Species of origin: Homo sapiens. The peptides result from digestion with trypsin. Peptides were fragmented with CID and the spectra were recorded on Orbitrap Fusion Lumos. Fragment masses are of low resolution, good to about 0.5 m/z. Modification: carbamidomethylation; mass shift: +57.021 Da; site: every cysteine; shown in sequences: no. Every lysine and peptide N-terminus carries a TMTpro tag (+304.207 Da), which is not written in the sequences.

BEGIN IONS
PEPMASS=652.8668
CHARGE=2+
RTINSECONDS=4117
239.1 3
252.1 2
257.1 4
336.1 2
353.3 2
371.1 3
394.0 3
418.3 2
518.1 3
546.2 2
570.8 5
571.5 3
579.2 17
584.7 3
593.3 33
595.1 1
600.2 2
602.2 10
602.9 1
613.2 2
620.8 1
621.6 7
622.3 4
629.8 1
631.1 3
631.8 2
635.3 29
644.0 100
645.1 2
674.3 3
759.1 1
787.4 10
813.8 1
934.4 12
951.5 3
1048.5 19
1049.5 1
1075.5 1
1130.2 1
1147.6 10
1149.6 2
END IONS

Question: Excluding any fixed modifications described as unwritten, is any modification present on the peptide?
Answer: The answer is no.

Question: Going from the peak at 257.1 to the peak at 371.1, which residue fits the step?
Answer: The observed gap, 114.0, agrees with the residue mass of asparagine (N), 114.0.

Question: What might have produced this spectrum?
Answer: LQQLFNHT - 99%

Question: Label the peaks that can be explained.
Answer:
precursor-18^2+ 644.0
b7^2+ 593.3
b6 1048.5
b5 934.4
b4 787.4
y2 257.1
b3 674.3
y5 631.1
y2-18 239.1
y3 371.1
b2 546.2
b1 418.3
b6 iso1 1049.5